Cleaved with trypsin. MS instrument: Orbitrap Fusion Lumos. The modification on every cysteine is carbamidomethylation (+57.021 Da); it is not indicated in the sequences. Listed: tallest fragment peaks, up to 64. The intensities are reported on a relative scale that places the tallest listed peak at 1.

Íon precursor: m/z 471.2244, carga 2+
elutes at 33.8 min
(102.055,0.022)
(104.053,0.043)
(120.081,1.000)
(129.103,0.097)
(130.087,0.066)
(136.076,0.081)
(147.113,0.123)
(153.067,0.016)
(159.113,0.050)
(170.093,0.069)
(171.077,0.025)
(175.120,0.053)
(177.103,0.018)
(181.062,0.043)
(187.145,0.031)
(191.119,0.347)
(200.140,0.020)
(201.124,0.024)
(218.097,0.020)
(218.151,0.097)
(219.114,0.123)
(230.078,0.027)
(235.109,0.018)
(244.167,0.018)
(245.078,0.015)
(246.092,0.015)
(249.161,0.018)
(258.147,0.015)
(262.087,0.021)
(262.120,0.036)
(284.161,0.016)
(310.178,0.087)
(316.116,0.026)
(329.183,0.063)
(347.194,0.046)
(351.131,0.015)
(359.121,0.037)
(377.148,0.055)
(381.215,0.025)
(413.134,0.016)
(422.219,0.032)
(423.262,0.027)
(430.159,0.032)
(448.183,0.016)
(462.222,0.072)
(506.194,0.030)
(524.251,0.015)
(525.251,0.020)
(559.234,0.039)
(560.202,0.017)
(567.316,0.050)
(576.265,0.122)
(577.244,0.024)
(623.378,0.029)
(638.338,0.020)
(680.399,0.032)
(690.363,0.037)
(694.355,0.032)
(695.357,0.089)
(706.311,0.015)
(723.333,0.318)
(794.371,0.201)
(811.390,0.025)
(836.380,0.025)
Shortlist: {"FAFNDEAK": 0.99}
Monoisotopic mass: 940.4290 Da; Backbone bonds with an ion: 7 of 7; Measured neutral mass: 940.434 Da; Order not shown by the fragments: none
Fragment assignments:
(102.055,0.022) E immonium
(104.053,0.043) ?
(120.081,1.000) F immonium
(129.103,0.097) y1-H2O
(130.087,0.066) y1-NH3
(136.076,0.081) ?
(147.113,0.123) y1
(153.067,0.016) ?
(159.113,0.050) ?
(170.093,0.069) ?
(171.077,0.025) ?
(175.120,0.053) ?
(177.103,0.018) ?
(181.062,0.043) ?
(187.145,0.031) ?
(191.119,0.347) a2
(200.140,0.020) y2-H2O
(201.124,0.024) y2-NH3
(218.097,0.020) ?
(218.151,0.097) y2
(219.114,0.123) b2
(230.078,0.027) ND internal
(235.109,0.018) ?
(244.167,0.018) ?
(245.078,0.015) DE internal
(246.092,0.015) ?
(249.161,0.018) ?
(258.147,0.015) ?
(262.087,0.021) ?
(262.120,0.036) FN internal
(284.161,0.016) ?
(310.178,0.087) ?
(316.116,0.026) DEA internal
(329.183,0.063) y3-H2O
(347.194,0.046) y3
(351.131,0.015) ?
(359.121,0.037) NDE internal
(377.148,0.055) FND internal
(381.215,0.025) ?
(413.134,0.016) ?
(422.219,0.032) ?
(423.262,0.027) ?
(430.159,0.032) NDEA internal
(448.183,0.016) AFND internal
(462.222,0.072) y4
(506.194,0.030) FNDE internal
(524.251,0.015) ?
(525.251,0.020) ?
(559.234,0.039) y5-NH3
(560.202,0.017) ?
(567.316,0.050) ?
(576.265,0.122) y5
(577.244,0.024) b5-H2O
(623.378,0.029) ?
(638.338,0.020) ?
(680.399,0.032) ?
(690.363,0.037) ?
(694.355,0.032) ?
(695.357,0.089) ?
(706.311,0.015) y6-NH3
(723.333,0.318) y6
(794.371,0.201) y7
(811.390,0.025) ?
(836.380,0.025) ?